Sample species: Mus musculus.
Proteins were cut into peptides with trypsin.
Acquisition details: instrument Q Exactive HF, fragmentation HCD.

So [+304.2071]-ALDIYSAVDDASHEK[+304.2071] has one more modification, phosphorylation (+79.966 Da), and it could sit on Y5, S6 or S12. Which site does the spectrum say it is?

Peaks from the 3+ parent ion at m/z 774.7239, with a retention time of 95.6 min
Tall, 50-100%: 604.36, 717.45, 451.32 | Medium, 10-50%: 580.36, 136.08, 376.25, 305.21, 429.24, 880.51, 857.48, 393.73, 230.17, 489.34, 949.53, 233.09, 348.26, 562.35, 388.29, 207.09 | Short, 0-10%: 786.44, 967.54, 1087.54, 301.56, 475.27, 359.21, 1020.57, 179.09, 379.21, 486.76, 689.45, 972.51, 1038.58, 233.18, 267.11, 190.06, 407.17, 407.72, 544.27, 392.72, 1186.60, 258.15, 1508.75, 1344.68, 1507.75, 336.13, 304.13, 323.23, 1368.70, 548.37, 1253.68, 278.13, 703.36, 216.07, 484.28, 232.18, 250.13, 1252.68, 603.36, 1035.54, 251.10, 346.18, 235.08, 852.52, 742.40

Take b6 at 967.54, b7 at 1038.58 and b9 at 1252.68: this evidence fits S12 and not S6. Ion evidence (b5 at 880.51, b6 at 967.54 and b7 at 1038.58) fits S12, not Y5. The site of modification is S12; the peptide is [+304.2071]-ALDIYSAVDDAS[+79.9663]HEK[+304.2071].

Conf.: 0.99
Interpreted peaks:
- 451.32: y1
- 580.36: y2
- 359.21: y3++
- 376.25: b1
- 489.34: b2
- 604.36: b3
- 717.45: b4
- 880.51: b5
- 967.54: b6
- 1038.58: b7
- 1252.68: b9
- 562.35: y2-H2O
- 786.44: y4-H3PO4
- 393.73: y4-H3PO4++
- 857.48: y5-H3PO4
- 429.24: y5-H3PO4++
- 972.51: y6-H3PO4
- 486.76: y6-H3PO4++
- 1087.54: y7-H3PO4
- 544.27: y7-H3PO4++
- 1186.60: y8-H3PO4
- 1344.68: y10-H3PO4
- 949.53: b6-H2O
- 1020.57: b7-H2O
- 348.26: a1
- 689.45: a4
- 852.52: a5
- 233.09: internal-YS-H2O
- 251.10: internal-YS
- 258.15: internal-SAV
- 267.11: internal-HE
- 136.08: immonium Y
- 305.21: intact tag
- 1253.68: b9 13C